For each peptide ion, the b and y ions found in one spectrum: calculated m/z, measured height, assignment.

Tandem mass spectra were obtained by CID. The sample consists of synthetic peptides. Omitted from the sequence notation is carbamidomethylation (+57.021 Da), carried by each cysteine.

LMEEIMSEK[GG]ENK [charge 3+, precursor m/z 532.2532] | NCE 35
245.132 13 b2
261.156 6 y2
316.672 1 y4(2+)
374.174 3 b3
390.198 5 y3
424.709 7 y6(2+)
490.229 9 y7(2+)
503.217 9 b4
546.771 5 y8(2+)
603.281 2 b9(2+)
611.293 8 y9(2+)
616.301 11 b5
632.336 7 y4
667.802 27 b10(2+)
675.814 100 y10(2+)
724.823 4 b11(2+)
741.334 61 y11(2+)
747.342 6 b6
761.379 4 y5
834.374 32 b7
848.411 11 y6
979.451 4 y7
1092.535 2 y8

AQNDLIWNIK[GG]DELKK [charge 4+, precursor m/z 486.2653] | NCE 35
200.103 1 b2
314.146 1 b3
367.880 1 y8(3+)
429.173 7 b4
429.907 26 y9(3+)
437.753 5 y6(2+)
467.601 8 y10(3+)
494.295 2 y7(2+)
505.296 1 y11(3+)
542.257 21 b5
543.638 6 y12(3+)
551.317 19 y8(2+)
581.653 7 y13(3+)
624.339 1 y14(3+)
644.356 100 y9(2+)
655.341 6 b6
655.846 2 b10(2+)
700.898 11 y10(2+)
757.440 1 y11(2+)

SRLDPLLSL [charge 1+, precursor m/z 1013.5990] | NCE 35
357.224 2 b3
472.251 100 b4
542.355 2 y5
682.388 2 b6
795.472 5 b7
882.504 5 b8

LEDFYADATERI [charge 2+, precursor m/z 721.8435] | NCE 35
243.134 6 b2
288.203 4 y2
352.682 1 y6(2+)
358.161 15 b3
417.246 11 y3
469.733 2 y8(2+)
505.229 10 b4
518.293 25 y4
543.267 2 y9(2+)
589.330 24 y5
600.780 7 y10(2+)
656.296 100 b11(2+)
665.302 15 y11(2+)
668.293 29 b5
704.357 70 y6
739.330 13 b6
775.394 60 y7
854.357 13 b7
925.394 15 b8
938.458 40 y8
1026.442 6 b9
1085.526 11 y9
1155.484 4 b10
1200.553 32 y10
1329.596 2 y11

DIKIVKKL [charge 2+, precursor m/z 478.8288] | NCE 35
229.118 4 b2
260.197 24 y2
357.213 7 b3
364.773 61 y6(2+)
388.292 10 y3
413.281 59 b7(2+)
421.315 100 y7(2+)
470.297 87 b4
487.360 15 y4
569.366 18 b5
600.444 40 y5
697.461 12 b6
728.539 25 y6
825.556 3 b7

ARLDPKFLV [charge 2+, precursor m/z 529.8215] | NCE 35
228.146 2 b2
231.170 6 y2
341.230 4 b3
378.239 2 y3
414.740 17 b7(2+)
456.257 100 b4
471.282 60 b8(2+)
506.334 5 y4
553.309 3 b5
603.386 66 y5
681.404 24 b6
828.473 7 b7

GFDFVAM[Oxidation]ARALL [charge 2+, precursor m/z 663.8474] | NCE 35
245.186 3 y2
316.223 2 y3
320.124 3 b3
467.193 2 b4
472.324 7 y4
506.239 4 b9(2+)
541.758 23 b10(2+)
543.361 7 y5
561.802 2 y10(2+)
566.261 9 b5
598.300 100 b11(2+)
635.337 8 y11(2+)
637.298 5 b6
690.397 7 y6
761.434 18 y7
784.333 6 b7
855.371 5 b8
860.502 6 y8
1007.571 1 y9
1011.472 9 b9
1082.509 16 b10
1122.598 1 y10
1195.593 3 b11

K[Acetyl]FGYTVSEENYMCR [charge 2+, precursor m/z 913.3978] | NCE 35
318.181 8 b2
335.150 6 y2
375.203 14 b3
466.190 15 y3
538.266 10 b4
594.245 1 y9(2+)
629.253 13 y4
639.314 6 b5
738.382 15 b6
743.296 21 y5
754.811 3 y12(2+)
825.414 4 b7
826.342 3 b13(2+)
828.345 4 y13(2+)
872.339 25 y6
954.457 5 b8
1001.382 22 y7
1083.499 5 b9
1088.414 100 y8
1187.482 35 y9
1197.542 8 b10
1288.530 57 y10
1360.606 7 b11
1451.593 8 y11
1491.646 8 b12
1508.615 36 y12
1651.677 3 b13
1655.683 2 y13

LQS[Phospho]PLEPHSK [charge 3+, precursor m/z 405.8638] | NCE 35
147.113 8 y1
186.106 3 y3(2+)
234.632 93 y4(2+)
242.150 42 b2
299.153 5 y5(2+)
355.695 9 y6(2+)
371.204 28 y3
409.148 2 b3
468.257 100 y4
487.721 77 y8(2+)
491.723 7 b8(2+)
506.201 5 b4
535.239 7 b9(2+)
551.750 24 y9(2+)
597.299 26 y5
619.285 26 b5
710.383 4 y6
748.328 9 b6